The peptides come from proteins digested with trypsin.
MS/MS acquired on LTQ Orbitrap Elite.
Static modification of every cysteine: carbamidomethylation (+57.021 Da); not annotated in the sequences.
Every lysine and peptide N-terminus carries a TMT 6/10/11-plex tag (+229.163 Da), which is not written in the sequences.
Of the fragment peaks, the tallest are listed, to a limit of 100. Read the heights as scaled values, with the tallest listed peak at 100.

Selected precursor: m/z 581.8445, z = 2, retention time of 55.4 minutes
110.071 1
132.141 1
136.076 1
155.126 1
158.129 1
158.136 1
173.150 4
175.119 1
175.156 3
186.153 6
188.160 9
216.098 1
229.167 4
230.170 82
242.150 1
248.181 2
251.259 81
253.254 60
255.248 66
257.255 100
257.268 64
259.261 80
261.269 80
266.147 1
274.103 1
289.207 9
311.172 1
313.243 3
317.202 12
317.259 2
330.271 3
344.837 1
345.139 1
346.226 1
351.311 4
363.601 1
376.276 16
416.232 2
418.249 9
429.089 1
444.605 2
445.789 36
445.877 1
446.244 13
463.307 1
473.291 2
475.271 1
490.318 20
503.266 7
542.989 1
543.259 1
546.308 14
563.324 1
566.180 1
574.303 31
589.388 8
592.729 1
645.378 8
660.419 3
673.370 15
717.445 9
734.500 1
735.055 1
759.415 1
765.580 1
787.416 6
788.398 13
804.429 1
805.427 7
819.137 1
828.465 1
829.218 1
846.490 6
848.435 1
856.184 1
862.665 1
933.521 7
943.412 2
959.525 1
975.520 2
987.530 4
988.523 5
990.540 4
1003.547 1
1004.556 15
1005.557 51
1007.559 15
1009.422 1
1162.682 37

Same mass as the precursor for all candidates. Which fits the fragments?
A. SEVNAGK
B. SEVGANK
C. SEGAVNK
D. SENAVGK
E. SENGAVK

The answer is C.

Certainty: 0.99
Ions assigned: cleaved tag at 230.17; a_1 at 289.21; b_1 at 317.20; y_1 at 376.28; a_2 at 418.25; b_2 at 446.24; y_2-NH3 at 473.29; a_3 at 475.27; y_2 at 490.32; b_3 at 503.27; a_4 at 546.31; b_4 at 574.30; y_3 at 589.39; a_5 at 645.38; y_4 at 660.42; b_5 at 673.37; y_5 at 717.45; a_6 at 759.42; b_6 at 787.42; y_6 at 846.49; precursor at 1162.68